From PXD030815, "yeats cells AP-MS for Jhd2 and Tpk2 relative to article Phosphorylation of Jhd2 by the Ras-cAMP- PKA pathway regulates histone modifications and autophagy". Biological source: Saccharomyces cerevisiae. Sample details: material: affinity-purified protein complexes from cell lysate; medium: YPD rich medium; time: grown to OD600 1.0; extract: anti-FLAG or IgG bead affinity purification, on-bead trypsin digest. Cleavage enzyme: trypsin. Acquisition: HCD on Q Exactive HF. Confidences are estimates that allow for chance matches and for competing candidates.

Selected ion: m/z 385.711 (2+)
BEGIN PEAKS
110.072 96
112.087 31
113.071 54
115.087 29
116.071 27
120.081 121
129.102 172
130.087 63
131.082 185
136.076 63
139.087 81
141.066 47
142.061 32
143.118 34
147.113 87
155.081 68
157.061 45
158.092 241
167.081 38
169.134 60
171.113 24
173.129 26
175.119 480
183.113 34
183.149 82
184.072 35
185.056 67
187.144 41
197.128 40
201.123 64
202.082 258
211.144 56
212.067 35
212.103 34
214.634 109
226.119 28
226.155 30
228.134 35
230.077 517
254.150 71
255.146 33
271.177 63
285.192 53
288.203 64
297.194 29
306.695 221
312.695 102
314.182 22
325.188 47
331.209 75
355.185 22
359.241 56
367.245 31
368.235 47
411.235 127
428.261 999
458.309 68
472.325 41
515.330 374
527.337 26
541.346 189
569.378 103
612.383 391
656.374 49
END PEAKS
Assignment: (+57.02)-GDIPGVR, probability 85%
Chemical formula: C32H55N11O11; Cleavages seen: 5 of 6; Protein's organism: Saccharomyces cerevisiae; Measured neutral mass: 769.407 Da; Order not shown by the fragments: G5-V6
Peak labels: {"428.261": "y(4)", "230.077": "b(2)", "175.119": "y(1)", "202.082": "a(2)", "158.092": "y(1)-NH3", "541.346": "y(5)", "411.235": "y(4)-NH3", "214.634": "y(4)++", "183.149": "int IP-CO", "331.209": "y(3)", "254.150": "int PGV", "155.081": "int PG", "271.177": "y(5)++", "211.144": "int IP", "656.374": "y(6)", "212.067": "b(2)-H2O", "112.087": "imm(R-NH3)", "314.182": "y(3)-NH3"}